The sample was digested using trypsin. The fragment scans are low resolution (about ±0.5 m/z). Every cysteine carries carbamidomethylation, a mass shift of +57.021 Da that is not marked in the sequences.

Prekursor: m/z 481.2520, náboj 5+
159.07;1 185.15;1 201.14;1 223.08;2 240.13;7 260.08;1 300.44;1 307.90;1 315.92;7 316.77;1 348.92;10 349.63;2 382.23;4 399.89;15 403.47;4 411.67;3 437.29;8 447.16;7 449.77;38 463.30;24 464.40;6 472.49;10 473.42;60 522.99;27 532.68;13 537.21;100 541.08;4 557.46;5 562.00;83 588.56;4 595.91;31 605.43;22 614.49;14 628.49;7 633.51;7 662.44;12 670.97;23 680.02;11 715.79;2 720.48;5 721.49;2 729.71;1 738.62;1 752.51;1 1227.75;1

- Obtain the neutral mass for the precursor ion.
  The value is 2401.224 Da, the product of (m/z − 1.00728) and 5.

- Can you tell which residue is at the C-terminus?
  Lysine (K)

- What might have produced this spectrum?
  GTVCSLGSHDGVGMVFGKPIAGKK
Chance of being right: 0.99
Other contenders: none close

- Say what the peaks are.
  [(159.07, "b2"), (240.13, "b3-H2O"), (399.89, "y8(2+)"), (403.47, "y4"), (411.67, "y12(3+)"), (473.42, "y9(2+)"), (522.99, "y10(2+)"), (588.56, "y11(2+)"), (595.91, "y18(3+)"), (605.43, "b13-H2O(2+)"), (614.49, "b13(2+)"), (633.51, "y19(3+)"), (662.44, "y20(3+)"), (670.97, "b14-H2O(2+)"), (680.02, "b14(2+)"), (715.79, "y21(3+)"), (720.48, "b15-H2O(2+)")]

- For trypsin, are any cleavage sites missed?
  It contains 1, located after K23.

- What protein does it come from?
  Type II NADH:quinone oxidoreductase (SAV0941, Q99VE0), residues 351 to 374.

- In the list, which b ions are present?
  b2, b13 and b14.